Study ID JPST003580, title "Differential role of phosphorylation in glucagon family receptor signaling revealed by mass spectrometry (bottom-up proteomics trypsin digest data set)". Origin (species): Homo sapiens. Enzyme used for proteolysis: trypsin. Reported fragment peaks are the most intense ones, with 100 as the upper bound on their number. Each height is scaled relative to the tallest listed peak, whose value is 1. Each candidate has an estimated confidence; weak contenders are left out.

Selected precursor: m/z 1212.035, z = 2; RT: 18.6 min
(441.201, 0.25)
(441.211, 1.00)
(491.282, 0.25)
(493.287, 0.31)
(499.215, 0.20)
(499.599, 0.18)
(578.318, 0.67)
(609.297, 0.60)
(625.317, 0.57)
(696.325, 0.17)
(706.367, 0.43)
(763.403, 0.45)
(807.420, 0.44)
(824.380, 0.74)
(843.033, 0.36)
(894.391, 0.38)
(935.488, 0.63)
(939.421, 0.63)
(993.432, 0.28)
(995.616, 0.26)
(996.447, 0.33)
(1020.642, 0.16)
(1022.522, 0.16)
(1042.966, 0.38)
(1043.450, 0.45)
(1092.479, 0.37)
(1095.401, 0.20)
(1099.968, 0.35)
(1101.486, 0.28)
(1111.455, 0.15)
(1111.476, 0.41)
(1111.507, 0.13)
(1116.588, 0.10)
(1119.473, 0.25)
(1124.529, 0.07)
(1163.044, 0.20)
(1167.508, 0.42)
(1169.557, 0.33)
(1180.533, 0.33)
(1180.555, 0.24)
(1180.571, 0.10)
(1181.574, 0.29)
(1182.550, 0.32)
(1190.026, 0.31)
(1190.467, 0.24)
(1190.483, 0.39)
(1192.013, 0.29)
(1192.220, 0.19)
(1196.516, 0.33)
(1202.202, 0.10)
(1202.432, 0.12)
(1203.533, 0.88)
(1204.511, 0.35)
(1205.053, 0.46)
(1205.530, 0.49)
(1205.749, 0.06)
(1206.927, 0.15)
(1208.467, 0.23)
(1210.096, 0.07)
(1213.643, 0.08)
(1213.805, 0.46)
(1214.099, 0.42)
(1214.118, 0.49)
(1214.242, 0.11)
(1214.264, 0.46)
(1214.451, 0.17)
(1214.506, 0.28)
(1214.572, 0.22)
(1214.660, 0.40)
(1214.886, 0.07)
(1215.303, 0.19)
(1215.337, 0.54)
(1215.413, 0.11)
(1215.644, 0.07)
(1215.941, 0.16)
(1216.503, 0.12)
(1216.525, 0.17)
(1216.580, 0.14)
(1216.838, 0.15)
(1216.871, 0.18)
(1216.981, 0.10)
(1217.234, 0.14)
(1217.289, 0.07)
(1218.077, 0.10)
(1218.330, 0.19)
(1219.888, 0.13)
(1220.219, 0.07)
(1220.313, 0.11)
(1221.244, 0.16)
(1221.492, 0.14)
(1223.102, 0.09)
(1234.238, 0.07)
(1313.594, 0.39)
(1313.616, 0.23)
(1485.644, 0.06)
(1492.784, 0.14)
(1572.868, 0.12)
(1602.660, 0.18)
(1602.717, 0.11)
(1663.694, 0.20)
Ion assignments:
491.282 y5
578.318 y6 +S
706.367 y7 +Q
807.420 y8 +T
935.488 y9 +Q
1022.522 y10 +S
1169.557 y11 +M(ox)
1313.594 y13 +GS
1485.644 y15 +GD
441.211 b4
609.297 b6 +PA
696.325 b7 +S
824.380 b9 +GA
1167.508 b13
1092.479 b12-H2O
1203.533 prec-NH3(2+)
Putative peptide: (cam)-APNTPASGANGDGSM(ox)SQTQSGSTVK (prob. 0.75)
Measured neutral mass: 2422.055 Da